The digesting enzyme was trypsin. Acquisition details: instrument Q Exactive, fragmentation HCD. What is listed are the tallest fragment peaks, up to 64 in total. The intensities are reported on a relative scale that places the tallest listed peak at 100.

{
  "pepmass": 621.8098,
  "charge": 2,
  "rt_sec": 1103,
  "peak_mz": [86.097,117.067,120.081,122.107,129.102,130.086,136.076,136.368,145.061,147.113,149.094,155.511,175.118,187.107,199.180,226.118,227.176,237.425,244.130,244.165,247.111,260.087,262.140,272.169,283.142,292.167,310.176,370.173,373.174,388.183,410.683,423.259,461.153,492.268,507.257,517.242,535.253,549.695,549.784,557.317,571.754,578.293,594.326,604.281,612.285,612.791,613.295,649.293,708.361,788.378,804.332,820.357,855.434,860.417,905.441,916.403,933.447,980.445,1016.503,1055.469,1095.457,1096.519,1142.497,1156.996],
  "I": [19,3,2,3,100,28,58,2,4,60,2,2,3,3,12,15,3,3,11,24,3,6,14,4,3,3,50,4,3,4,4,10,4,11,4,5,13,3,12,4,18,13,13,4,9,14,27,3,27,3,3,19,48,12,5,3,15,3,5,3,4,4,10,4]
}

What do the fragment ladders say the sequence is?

The precursor at m/z 621.8098, charge 2+, has a neutral mass of 1241.605 Da.

Stepping through the y ions from the C-terminus, beginning from water plus a proton (19.018):
y1 147.113: +128.095 = K
y2 310.176: +163.063 = Y
y3 423.259: +113.083 = L/I
y5 594.326: +171.067 = a gap that could be G + N
y6 708.361: +114.035 = N
y7 855.434: +147.073 = F
Gap from the last y ion to MH+: 387.18 = residues left unassigned

Stepping through the b ions from the N-terminus, beginning from a proton (1.007):
b2 145.061: +144.054 = a gap that could be G + S
b3 260.087: +115.026 = D
b4 388.183: +128.096 = K
b5 535.253: +147.070 = F
b6 649.293: +114.040 = N
b8 820.357: +171.064 = a gap that could be G + N
b9 933.447: +113.090 = L/I
b10 1096.519: +163.072 = Y
Remainder from the last b ion to MH+ minus water: 128.08 = K

Together the steps give [gap 144.054]DKFN[gap 171.064]LYK, with each open stretch written as its mass. I and L are not distinguished.

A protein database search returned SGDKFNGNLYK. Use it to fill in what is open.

144.054 = SG (calculated 144.053)
171.064 = GN (calculated 171.064)
The whole peptide comes to 1241.604 Da, against 1241.605 measured.

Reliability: secure, 99%
Annotated peaks: imm L/I (86.097), a2 (117.067), imm F (120.081), y1-H2O (129.102), y1-NH3 (130.086), imm Y (136.076), b2 (145.061), y1 (147.113), internal-DK (244.130), b3 (260.087), y2-H2O (292.167), y2 (310.176), b4-H2O (370.173), b4 (388.183), b8^2 (410.683), y3 (423.259), y8^2 (492.268), a5 (507.257), b5-H2O (517.242), b5 (535.253), y9^2 (549.784), y10^2 (578.293), y5 (594.326), prec-NH3^2 (613.295), b6 (649.293), y6 (708.361), b8 (820.357), y7 (855.434), a9 (905.441), b9-NH3 (916.403), b9 (933.447), b10 (1096.519)